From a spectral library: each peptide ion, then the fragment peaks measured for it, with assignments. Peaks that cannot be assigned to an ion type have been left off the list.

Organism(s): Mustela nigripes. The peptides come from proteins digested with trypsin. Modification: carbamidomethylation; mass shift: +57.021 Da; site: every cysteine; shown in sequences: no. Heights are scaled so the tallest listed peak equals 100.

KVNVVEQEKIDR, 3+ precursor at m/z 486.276
175.120 84 y1
186.124 91 int VN-CO
214.119 100 int VN
290.147 23 y2
313.187 44 int VNV
386.205 27 y3-NH3
403.231 66 y3
441.285 19 b4
450.232 20 y7-H2O 2+
480.601 18 precursor-NH3 3+
508.772 40 y8 2+
531.326 60 y4
540.349 22 b5
558.305 22 y9 2+
615.327 49 y10 2+
660.368 51 y5
771.405 25 y6-NH3
788.426 58 y6
917.470 93 y7
1016.538 98 y8
Match confidence: 0.99

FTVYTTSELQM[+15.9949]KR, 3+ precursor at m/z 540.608
175.119 84 y1
221.128 100 a2
231.113 76 b2-H2O
249.122 55 b2
504.761 32 y8 2+
555.287 59 y9 2+
578.307 40 y4
636.817 47 y10 2+
691.392 30 y5
820.433 27 y6
843.471 46 y7-CH4SO
907.456 58 y7
944.516 50 y8-CH4SO
1008.525 55 y8
1045.562 49 y9-CH4SO
1109.569 45 y9
Match confidence: 0.99

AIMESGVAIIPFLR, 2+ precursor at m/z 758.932
175.119 29 y1
185.128 38 b2
217.135 10 int PF-CO
233.095 10 int ME-CO
245.129 18 int PF
261.090 25 int ME
515.294 17 y4-NH3
532.323 60 y4
645.408 39 y5
829.527 100 y7
928.598 19 y8
985.616 56 y9
1072.649 79 y10
1201.693 43 y11
1332.735 29 y12
Match confidence: 0.99